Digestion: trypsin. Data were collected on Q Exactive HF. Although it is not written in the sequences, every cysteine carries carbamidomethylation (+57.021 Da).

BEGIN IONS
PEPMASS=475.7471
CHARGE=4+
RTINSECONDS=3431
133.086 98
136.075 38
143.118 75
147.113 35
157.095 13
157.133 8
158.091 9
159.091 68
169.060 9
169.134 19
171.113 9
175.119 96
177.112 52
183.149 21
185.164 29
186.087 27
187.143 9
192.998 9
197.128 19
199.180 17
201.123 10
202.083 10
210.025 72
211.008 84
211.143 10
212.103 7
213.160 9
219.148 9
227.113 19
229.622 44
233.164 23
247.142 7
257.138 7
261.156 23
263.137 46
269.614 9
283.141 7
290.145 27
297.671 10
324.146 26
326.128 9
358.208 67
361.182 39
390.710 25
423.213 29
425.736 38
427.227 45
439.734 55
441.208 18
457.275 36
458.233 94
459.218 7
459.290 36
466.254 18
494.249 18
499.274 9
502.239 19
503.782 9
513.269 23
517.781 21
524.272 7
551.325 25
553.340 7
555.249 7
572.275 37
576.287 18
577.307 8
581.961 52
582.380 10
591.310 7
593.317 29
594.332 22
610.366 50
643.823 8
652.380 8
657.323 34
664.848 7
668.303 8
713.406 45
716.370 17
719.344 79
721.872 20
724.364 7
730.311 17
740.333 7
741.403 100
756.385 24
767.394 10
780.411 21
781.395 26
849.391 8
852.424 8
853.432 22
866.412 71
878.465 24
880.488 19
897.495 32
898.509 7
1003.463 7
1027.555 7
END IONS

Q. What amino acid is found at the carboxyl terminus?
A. R, that is, arginine.

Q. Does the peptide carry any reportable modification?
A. No reportable modification.

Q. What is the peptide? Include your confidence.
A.
1. GVSRPLVGMHFFNPADR: very high

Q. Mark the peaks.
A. b2 (157.10); y1-NH3 (158.09); y1 (175.12); y4^2+ (229.62); internal NPA (283.14); y2 (290.15); internal GMH (326.13); y3 (361.18); y4-NH3 (441.21); y4 (458.23); y8^2+ (502.24); b10^2+ (517.78); y5-NH3 (555.25); y5 (572.28); y15^3+ (581.96); b11^2+ (591.31); b6 (610.37); b12^2+ (664.85); y6 (719.34); b13^2+ (721.87); y7-NH3 (849.39); y7 (866.41); b9 (897.50); y8 (1003.46)

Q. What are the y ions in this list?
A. y1, y2, y3, y4, y5, y6, y7, y8 and y15.